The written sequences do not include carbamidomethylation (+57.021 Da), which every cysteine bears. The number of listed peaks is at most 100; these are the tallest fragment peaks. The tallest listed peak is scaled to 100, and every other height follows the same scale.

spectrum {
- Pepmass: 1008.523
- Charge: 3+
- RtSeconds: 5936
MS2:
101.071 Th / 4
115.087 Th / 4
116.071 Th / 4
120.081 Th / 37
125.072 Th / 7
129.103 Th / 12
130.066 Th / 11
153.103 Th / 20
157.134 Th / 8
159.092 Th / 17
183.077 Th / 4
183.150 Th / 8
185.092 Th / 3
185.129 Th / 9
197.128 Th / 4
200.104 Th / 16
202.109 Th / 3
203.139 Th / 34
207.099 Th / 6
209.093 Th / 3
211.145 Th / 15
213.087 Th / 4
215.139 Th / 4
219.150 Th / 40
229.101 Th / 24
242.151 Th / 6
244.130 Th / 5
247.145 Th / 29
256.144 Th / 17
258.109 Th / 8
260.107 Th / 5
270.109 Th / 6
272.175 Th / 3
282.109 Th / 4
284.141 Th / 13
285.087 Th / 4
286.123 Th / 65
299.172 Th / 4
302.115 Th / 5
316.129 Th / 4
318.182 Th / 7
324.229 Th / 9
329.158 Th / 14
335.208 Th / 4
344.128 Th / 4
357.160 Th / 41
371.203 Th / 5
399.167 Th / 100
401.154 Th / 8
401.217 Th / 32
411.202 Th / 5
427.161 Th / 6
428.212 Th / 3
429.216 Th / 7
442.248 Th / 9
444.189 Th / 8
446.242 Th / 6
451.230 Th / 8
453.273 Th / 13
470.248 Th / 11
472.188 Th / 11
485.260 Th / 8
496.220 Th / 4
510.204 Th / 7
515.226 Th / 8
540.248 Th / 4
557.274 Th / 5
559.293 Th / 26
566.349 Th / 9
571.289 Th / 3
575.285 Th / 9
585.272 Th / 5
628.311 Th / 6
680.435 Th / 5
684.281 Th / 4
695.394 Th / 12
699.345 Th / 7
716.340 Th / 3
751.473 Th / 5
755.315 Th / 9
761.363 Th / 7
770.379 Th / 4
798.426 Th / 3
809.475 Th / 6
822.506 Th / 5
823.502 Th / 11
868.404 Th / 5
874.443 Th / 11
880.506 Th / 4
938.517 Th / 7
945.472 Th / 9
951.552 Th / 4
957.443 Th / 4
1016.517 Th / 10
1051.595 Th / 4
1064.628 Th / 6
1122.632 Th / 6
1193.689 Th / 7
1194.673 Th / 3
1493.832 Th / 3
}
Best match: FVAQEWLAALDKPLIELEPWDPMGALA 90%
PTMs: none
Chemical formula: C143H215N31O39S
Calculated monoisotopic mass: 3022.5514 Da
Bond coverage: 11 of 26
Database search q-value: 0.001
Fragment matches:
  101.071 immonium Q
  120.081 immonium F
  159.092 immonium W
  185.129 y2-H2O
  203.139 y2
  219.150 a2
  242.151 internal GAL
  247.145 b2
  260.107 internal MGA
  286.123 internal PMG
  299.172 internal VAQ
  318.182 b3
  324.229 internal PLI
  344.128 internal DPM
  357.160 internal PMGA
  399.167 internal PWD
  428.212 internal VAQE
  429.216 b4-NH3
  442.248 internal WLAA
  444.189 internal QEW
  446.242 b4
  453.273 internal PLIE
  470.248 internal PMGAL
  485.260 internal IELE
  496.220 internal PWDP
  515.226 internal AQEW
  557.274 b5-H2O
  559.293 y6
  575.285 b5
  684.281 internal PWDPMG
  695.394 internal PLIELE
  761.363 b6
  874.443 b7
  945.472 b8
  957.443 y9
  1016.517 b9

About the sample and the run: Conditions of this sample: material: cell pellet. Protein cleavage by trypsin. Spectrometer: Q Exactive.